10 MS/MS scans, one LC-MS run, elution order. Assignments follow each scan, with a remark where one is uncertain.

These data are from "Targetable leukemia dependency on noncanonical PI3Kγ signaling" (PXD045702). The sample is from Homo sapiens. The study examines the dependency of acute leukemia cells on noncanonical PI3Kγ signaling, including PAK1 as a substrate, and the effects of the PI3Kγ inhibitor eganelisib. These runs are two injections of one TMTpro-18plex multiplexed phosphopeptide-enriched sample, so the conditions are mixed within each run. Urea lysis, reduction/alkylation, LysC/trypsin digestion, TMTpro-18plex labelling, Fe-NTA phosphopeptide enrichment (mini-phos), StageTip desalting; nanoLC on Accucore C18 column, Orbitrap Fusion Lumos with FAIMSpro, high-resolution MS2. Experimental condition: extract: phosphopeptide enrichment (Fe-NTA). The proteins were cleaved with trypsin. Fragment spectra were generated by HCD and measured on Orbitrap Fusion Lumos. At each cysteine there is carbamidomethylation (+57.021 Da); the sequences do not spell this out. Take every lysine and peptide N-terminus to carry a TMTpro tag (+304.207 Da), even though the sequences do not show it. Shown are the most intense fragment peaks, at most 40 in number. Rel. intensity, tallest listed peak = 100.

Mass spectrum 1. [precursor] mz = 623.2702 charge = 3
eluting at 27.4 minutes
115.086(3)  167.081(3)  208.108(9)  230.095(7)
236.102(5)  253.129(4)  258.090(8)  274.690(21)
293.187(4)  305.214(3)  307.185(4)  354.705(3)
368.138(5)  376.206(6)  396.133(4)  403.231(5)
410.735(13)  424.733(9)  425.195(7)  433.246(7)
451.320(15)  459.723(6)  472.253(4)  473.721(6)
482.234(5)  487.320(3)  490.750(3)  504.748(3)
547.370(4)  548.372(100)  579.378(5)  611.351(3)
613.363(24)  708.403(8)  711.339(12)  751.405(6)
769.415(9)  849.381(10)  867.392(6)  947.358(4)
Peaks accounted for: {"y1": 451.320, "y2": 548.372, "y2 2+": 274.690, "y3": 708.403, "y3 2+": 354.705, "y4 2+": 403.231, "b2-H3PO4": 487.320, "b4-H3PO4": 711.339, "internal PC-CO": 230.095, "internal PC": 258.090, "tag ion": 305.214}
Proposed sequence: S[Phospho]LS[Phospho]GSS[Phospho]PCPK (prob. 0.70); or S[Phospho]LS[Phospho]GS[Phospho]SPCPK (prob. 0.10); or S[Phospho]LSGS[Phospho]S[Phospho]PCPK (prob. 0.10)

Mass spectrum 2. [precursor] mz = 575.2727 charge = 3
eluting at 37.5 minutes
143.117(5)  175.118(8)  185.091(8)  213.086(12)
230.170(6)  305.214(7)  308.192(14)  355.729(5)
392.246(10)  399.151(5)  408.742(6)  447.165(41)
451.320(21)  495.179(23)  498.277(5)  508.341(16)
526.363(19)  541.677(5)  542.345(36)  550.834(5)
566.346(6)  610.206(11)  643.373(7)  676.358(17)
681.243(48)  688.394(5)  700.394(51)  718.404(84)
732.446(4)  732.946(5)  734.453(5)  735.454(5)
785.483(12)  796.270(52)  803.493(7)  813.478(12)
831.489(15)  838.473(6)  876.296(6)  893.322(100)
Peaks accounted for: {"y1": 175.118, "y3": 495.179, "y4": 610.206, "y5": 681.243, "y6": 796.270, "y7": 893.322, "y7 2+": 447.165, "b1": 392.246, "b5": 718.404, "b6": 831.489, "y7-NH3": 876.296, "b4-H2O": 643.373, "b5-H2O": 700.394, "b6-H2O": 813.478, "a6": 803.493, "internal PD-CO": 185.091, "internal PD": 213.086, "internal PDAD": 399.151, "tag ion": 305.214}
Proposed sequence: SS[Dehydrated]SLGIPDADCCR (prob. 0.45); or SSS[Dehydrated]LGIPDADCCR (prob. 0.45); or other (prob. 0.10)

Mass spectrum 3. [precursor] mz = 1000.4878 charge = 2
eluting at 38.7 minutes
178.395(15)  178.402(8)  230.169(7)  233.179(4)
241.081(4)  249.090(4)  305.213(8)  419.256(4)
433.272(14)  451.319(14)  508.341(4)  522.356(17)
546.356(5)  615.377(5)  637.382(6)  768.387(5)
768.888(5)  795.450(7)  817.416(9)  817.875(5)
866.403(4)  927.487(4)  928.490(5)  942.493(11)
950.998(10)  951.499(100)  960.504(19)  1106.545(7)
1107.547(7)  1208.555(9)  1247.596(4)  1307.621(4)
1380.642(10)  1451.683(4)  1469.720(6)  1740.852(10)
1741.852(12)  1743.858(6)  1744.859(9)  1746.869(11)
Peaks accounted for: {"y1": 451.319, "y2": 522.356, "y3": 637.382, "y5": 795.450, "b1": 433.272, "b2": 546.356, "b3-H3PO4": 615.377, "b8-H3PO4": 1106.545, "prec-H3PO4 2+": 950.998, "tag ion": 305.213, "prec-H3PO4 2+ isotope": 951.499, "b8-H3PO4 isotope": 1107.547}
Proposed sequence: QLS[Phospho]MSSADSADAK via the M+1 peak (prob. 0.65); or QLSMS[Phospho]SADSADAK via the M+1 peak (prob. 0.15); or QLSMSS[Phospho]ADSADAK via the M+1 peak (prob. 0.15)

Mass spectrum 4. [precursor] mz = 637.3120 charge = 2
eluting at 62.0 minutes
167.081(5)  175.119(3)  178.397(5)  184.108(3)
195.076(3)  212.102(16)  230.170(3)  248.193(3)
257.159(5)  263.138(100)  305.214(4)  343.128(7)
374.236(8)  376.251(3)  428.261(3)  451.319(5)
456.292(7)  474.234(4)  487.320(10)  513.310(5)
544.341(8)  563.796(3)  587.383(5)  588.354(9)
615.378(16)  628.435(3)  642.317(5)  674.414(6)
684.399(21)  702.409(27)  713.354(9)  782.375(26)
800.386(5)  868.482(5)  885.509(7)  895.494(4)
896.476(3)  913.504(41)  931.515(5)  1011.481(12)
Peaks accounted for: {"y2": 263.138, "y4": 474.234, "b3": 642.317, "b4": 713.354, "b5": 800.386, "b7": 1011.481, "b2-H3PO4": 487.320, "b3-H3PO4": 544.341, "b4-H3PO4": 615.378, "b5-H3PO4": 702.409, "b5-H2O": 782.375, "b7-H3PO4": 913.504, "internal PN-CO": 184.108, "internal PN": 212.102, "tag ion": 305.214}
Proposed sequence: S[Phospho]IGASPNPF (prob. 0.99)
Chemical formula: C48[13C]7H86N11[15N]2O19P | Intensity explained: 68% | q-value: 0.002 | Residues whose order the peaks leave open: S1-G3, P6-N7, P8-F9

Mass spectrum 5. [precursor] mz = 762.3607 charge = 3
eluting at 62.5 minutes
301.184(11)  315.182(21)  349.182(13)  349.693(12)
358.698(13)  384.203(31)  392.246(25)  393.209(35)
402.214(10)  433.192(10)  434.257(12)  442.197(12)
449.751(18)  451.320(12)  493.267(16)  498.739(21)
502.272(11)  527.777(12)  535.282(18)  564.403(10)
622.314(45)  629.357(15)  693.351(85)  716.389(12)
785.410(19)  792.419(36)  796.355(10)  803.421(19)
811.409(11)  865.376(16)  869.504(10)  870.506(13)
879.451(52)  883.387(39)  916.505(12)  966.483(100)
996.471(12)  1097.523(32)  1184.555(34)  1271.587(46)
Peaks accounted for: {"y3": 349.182, "y5": 535.282, "y6": 622.314, "y7": 693.351, "y8": 792.419, "y9": 879.451, "y10": 966.483, "y11": 1097.523, "y12": 1184.555, "y13": 1271.587, "b1": 392.246, "b4-H3PO4": 629.357, "b5-H3PO4": 716.389, "b5-H2O": 796.355, "b6-H3PO4": 803.421, "b6-H2O": 883.387, "b7-H3PO4": 916.505, "b7-H2O": 996.471}
Proposed sequence: SPS[Phospho]ASSLSSMSSVASSVSSR (prob. 0.70); or S[Phospho]PSASSLSSMSSVASSVSSR (prob. 0.25)

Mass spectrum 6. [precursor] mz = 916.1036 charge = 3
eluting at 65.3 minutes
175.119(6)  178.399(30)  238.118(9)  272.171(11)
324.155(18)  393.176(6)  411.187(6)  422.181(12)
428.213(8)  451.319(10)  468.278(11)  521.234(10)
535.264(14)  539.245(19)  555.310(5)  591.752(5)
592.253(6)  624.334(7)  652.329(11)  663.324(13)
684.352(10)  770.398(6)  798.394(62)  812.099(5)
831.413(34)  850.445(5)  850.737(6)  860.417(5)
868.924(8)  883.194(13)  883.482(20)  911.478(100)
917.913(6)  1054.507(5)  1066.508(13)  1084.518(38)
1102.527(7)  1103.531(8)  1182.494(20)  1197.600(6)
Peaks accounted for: {"y1": 175.119, "y3": 422.181, "y4": 535.264, "y5": 663.324, "y7": 831.413, "y10": 1182.494, "y10 2+": 591.752, "b1": 468.278, "b2": 555.310, "b3": 684.352, "b4": 798.394, "b5": 911.478, "y10-H3PO4": 1084.518, "y11-H3PO4": 1197.600, "a4": 770.398, "a5": 883.482, "internal PPE": 324.155, "internal PPES": 411.187, "internal PPESQ": 539.245, "internal PPESQL": 652.329, "y10 2+ isotope": 592.253}
Proposed sequence: YSENLPPESQLPSS[Phospho]PAQLSCR via the M+2 peak (prob. 0.90); or YSENLPPESQLPS[Phospho]SPAQLSCR via the M+2 peak (prob. 0.10)
Chemical formula: C108[13C]7H184N29[15N]2O42PS | Intensity explained: 71% | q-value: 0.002 | Residues whose order the peaks leave open: P6-L11, P12-S14, P15-A16, S19-C20

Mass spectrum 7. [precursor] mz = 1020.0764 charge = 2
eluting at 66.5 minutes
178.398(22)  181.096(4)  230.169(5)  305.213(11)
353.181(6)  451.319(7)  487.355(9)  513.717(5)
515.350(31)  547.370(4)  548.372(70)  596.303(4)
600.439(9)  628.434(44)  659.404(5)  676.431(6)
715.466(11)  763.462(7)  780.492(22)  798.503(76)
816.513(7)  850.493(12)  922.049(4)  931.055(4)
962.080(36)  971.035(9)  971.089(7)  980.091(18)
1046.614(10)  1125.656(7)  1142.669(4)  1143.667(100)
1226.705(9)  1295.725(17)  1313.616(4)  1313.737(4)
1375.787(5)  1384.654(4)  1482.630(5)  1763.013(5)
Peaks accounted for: {"y1": 451.319, "y2": 548.372, "y3": 676.431, "y4": 763.462, "y5": 850.493, "y7": 1046.614, "y8": 1143.667, "b2": 515.350, "b3": 628.434, "b4": 715.466, "y3-NH3": 659.404, "y8-H2O": 1125.656, "y9-H3PO4": 1226.705, "y10-H3PO4": 1313.737, "b5-H3PO4": 798.503, "a2": 487.355, "a3": 600.439, "prec-H3PO4 2+": 971.089, "internal PPVSSQ": 596.303, "tag ion": 305.213}
Proposed sequence: PLIST[Phospho]PPVSSQPK (prob. 0.99)
Chemical formula: C77[13C]14H154N17[15N]4O28P | Intensity explained: 70% | Residues whose order the peaks leave open: P1-L2, P7-V8

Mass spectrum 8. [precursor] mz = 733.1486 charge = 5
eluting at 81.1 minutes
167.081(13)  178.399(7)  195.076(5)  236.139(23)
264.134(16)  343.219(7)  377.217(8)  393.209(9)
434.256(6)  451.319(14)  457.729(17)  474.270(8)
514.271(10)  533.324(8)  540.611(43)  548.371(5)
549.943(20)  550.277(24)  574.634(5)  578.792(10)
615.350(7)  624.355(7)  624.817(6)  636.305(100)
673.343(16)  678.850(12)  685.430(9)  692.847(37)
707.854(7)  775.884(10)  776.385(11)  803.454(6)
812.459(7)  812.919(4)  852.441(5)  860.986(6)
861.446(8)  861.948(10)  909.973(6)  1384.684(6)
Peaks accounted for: {"y1": 451.319, "y3": 685.430, "y3 2+": 343.219, "y8 2+": 624.817, "y9 2+": 673.343, "b1": 434.256, "b2": 533.324, "b4 2+": 393.209, "b5 2+": 457.729, "b6 2+": 514.271, "b7 2+": 578.792, "b8 2+": 636.305, "b9": 1384.684, "b9 2+": 692.847, "y9-H3PO4 2+": 624.355, "y10-H3PO4 2+": 707.854, "y12-H3PO4 2+": 812.919, "y13-H3PO4 2+": 861.446, "y14-H3PO4 2+": 909.973, "b11-H3PO4 2+": 775.884, "b11-H3PO4 2+ isotope": 776.385, "y13-H3PO4 2+ isotope": 861.948}
Proposed sequence: EVHDELEDLPS[Phospho]PPPPLS[Phospho]PPPTTS[Phospho]PHK (prob. 0.90)
Chemical formula: C142[13C]14H246N33[15N]4O57P3 | Intensity explained: 59% | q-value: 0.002 | Residues whose order the peaks leave open: H3-D4, P10-S17, P19-S23, P24-H25

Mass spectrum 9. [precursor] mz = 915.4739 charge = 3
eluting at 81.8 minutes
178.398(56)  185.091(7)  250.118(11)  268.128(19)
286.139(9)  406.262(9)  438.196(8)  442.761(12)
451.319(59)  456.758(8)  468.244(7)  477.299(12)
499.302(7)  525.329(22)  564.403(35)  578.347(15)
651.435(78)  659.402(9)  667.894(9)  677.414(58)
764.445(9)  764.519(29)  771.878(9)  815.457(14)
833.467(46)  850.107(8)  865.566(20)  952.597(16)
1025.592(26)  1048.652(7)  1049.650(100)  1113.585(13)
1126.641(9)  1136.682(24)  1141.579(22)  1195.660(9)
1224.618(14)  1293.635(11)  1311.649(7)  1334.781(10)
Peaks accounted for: {"y1": 451.319, "y2": 564.403, "y3": 651.435, "y4": 764.519, "y5": 865.566, "y6": 952.597, "y7": 1049.650, "y7 2+": 525.329, "y8": 1136.682, "y10": 1334.781, "y10 2+": 667.894, "b1": 406.262, "b2": 477.299, "b3": 578.347, "b4": 677.414, "b5": 764.445, "b8": 1141.579, "b4-H2O": 659.402, "b6-H3PO4": 833.467, "b9-H2O": 1224.618, "b10-H3PO4": 1311.649, "a8": 1113.585, "internal SP": 185.091, "internal PTS-H2O": 268.128, "internal PTS": 286.139}
Proposed sequence: TATVSS[Phospho]PLTS[Phospho]PTSPSTLSLK via the M+1 peak (prob. 0.75); or TATVSS[Phospho]PLT[Phospho]SPTSPSTLSLK via the M+1 peak (prob. 0.20)

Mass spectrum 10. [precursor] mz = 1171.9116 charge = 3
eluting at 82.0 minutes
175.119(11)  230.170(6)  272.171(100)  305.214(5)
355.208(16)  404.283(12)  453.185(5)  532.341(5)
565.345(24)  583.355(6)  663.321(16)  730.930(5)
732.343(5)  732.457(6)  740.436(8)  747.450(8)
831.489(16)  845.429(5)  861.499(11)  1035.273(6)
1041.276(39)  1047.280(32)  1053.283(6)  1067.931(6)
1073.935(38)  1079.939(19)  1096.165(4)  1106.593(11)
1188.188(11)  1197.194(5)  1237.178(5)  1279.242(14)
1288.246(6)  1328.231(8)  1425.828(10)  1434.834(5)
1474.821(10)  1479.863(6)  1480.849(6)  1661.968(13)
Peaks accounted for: {"y1": 175.119, "y2": 272.171, "y3": 453.185, "y5": 663.321, "b1": 404.283, "b2": 532.341, "b4": 732.457, "b5": 861.499, "b8": 1479.863, "b8 2+": 740.436, "y3-H3PO4": 355.208, "y5-H3PO4": 565.345, "y6-H3PO4": 732.343, "y7-H3PO4": 845.429, "b10-H3PO4": 1661.968, "b10-H3PO4 2+": 831.489, "b12-H3PO4 2+": 1096.165, "b14-H3PO4 2+": 1237.178, "tag ion": 305.214}
Proposed sequence: VQSLEGEKLS[Phospho]PKS[Phospho]DIS[Phospho]PLT[Phospho]PR (prob. 0.98)
Chemical formula: C123[13C]21H248N30[15N]6O55P4 | Intensity explained: 52% | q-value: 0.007 | Residues whose order the peaks leave open: S3-L4, G6-K8, L9-S16, P17-L18